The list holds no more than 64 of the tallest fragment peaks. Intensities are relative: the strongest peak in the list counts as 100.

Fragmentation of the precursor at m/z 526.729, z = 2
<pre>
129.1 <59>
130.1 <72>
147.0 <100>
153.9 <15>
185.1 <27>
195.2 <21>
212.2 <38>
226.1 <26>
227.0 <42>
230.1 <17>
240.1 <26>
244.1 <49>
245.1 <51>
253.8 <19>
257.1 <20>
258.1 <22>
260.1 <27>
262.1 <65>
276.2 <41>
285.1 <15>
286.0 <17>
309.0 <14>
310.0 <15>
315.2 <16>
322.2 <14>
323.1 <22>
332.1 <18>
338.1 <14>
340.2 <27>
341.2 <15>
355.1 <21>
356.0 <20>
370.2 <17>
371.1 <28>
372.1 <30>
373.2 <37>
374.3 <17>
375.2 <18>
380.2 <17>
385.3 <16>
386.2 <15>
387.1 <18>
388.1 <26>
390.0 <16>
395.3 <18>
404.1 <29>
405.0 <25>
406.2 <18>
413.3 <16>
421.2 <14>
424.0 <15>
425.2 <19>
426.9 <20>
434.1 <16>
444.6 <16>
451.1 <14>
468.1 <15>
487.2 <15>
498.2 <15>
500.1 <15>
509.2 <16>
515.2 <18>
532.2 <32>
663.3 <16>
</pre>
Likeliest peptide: M[+15.9949]KQQMQDQ
How sure: near certain, 98%
Matched intensity: 34%
Bond coverage: 6 of 7
Protein match: Septin-5 (Septin5, Q9Z2Q6)
Protein's organism: Mus musculus
Order taken from the database: M1-K2
Fragment assignments:
<pre>
129.1 <59> y1-H2O
130.1 <72> none
147.0 <100> y1
153.9 <15> none
185.1 <27> none
195.2 <21> none
212.2 <38> none
226.1 <26> none
227.0 <42> none
230.1 <17> none
240.1 <26> none
244.1 <49> y2-H2O
245.1 <51> y2-NH3
253.8 <19> none
257.1 <20> none
258.1 <22> b2-H2O
260.1 <27> none
262.1 <65> y2
276.2 <41> b2
285.1 <15> none
286.0 <17> none
309.0 <14> none
310.0 <15> none
315.2 <16> none
322.2 <14> none
323.1 <22> none
332.1 <18> none
338.1 <14> none
340.2 <27> none
341.2 <15> none
355.1 <21> none
356.0 <20> none
370.2 <17> none
371.1 <28> none
372.1 <30> y3-H2O
373.2 <37> none
374.3 <17> none
375.2 <18> none
380.2 <17> none
385.3 <16> none
386.2 <15> none
387.1 <18> b3-NH3
388.1 <26> none
390.0 <16> none
395.3 <18> none
404.1 <29> b3
405.0 <25> none
406.2 <18> none
413.3 <16> none
421.2 <14> none
424.0 <15> none
425.2 <19> none
426.9 <20> none
434.1 <16> none
444.6 <16> none
451.1 <14> none
468.1 <15> none
487.2 <15> none
498.2 <15> none
500.1 <15> none
509.2 <16> none
515.2 <18> b4-NH3
532.2 <32> b4
663.3 <16> b5
</pre>

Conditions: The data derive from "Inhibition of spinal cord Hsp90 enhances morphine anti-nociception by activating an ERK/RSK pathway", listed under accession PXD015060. The sample analysed here came from Mus musculus. Sample details: material: spinal cord lysate; extract: SDS-PAGE gel slice, in-gel trypsin digest. Recorded on Orbitrap Fusion Lumos. Expect fragment mass errors of up to 0.5 m/z.